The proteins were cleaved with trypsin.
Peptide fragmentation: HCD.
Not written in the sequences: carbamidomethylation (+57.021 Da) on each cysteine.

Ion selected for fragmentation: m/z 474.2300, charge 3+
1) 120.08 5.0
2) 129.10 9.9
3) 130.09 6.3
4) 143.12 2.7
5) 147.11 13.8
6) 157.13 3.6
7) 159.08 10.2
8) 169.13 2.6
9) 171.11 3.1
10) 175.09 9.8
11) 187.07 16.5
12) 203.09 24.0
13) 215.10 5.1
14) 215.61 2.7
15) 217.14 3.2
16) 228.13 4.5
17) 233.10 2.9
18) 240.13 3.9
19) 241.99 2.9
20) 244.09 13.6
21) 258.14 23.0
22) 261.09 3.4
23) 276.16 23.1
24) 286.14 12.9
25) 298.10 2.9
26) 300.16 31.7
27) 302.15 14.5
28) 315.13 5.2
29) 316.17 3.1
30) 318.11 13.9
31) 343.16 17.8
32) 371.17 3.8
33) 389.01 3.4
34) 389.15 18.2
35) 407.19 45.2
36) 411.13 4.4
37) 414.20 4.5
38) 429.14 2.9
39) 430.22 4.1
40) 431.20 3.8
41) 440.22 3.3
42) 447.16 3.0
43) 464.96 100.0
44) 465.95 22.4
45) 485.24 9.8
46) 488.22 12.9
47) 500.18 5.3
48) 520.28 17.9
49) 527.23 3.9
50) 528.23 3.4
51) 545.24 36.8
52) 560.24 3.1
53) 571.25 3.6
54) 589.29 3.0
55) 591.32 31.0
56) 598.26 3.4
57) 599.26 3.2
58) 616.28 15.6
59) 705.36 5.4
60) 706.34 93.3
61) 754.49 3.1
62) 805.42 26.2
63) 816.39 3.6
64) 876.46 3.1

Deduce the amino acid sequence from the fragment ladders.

Neutral precursor mass: 1419.668 Da, from m/z 474.2300 at charge 3+.

y-ion ladder, read starting at the C-terminus, from H2O plus a proton (19.018):
y1 147.11: +128.09 = K
y2 276.16: +129.05 = a mass that would fit E
y3 407.19: +131.03 = M
y4 520.28: +113.09 = L/I
y5 591.32: +71.04 = A
y6 706.34: +115.02 = D
y7 805.42: +99.08 = V
y8 876.46: +71.04 = A
Going from the last y ion to the whole peptide (MH+): 544.22 = unidentified residues

b series, N-terminal residue first, counted from a proton (1.007):
b2 203.09: +202.08 = possibly A + M, or T + T
b3 302.15: +99.06 = V
b4 430.22: +128.07 = Q
b5 545.24: +115.02 = D
b6 616.28: +71.04 = A

So far the sequence reads <202.08>VQDAVDALM<129.05>K, with masses in place of the unread parts. L stands for leucine or isoleucine, which have the same mass.

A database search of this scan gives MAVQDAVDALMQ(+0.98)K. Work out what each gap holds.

202.08 Da is MA, whose residues add up to 202.078.
129.05 Da is Q(+0.98), whose residues add up to 129.043.
The whole peptide comes to 1419.674 Da, against 1419.668 measured.

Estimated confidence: 90%
Peak annotations: y1-H2O = 129.10, y1-NH3 = 130.09, int AV-CO = 143.12, y1 = 147.11, int DA-CO = 159.08, int AV = 171.11, a2 = 175.09, int DA = 187.07, b2 = 203.09, int VD = 215.10, int VQ = 228.13, int MQ(+0.98)-CO = 233.10, int QD = 244.09, y2-H2O = 258.14, int MQ(+0.98) = 261.09, y2 = 276.16, int DAV = 286.14, int DAL = 300.16, b3 = 302.15, int QDA = 315.13, int ALM = 316.17, int VQD = 343.16, y3 = 407.19, int AVQD = 414.20, b4 = 430.22, y4 = 520.28, b5-H2O = 527.23, b5 = 545.24, y5 = 591.32, b6-H2O = 598.26, b6-NH3 = 599.26, b6 = 616.28, y6 = 706.34, y7 = 805.42, y8 = 876.46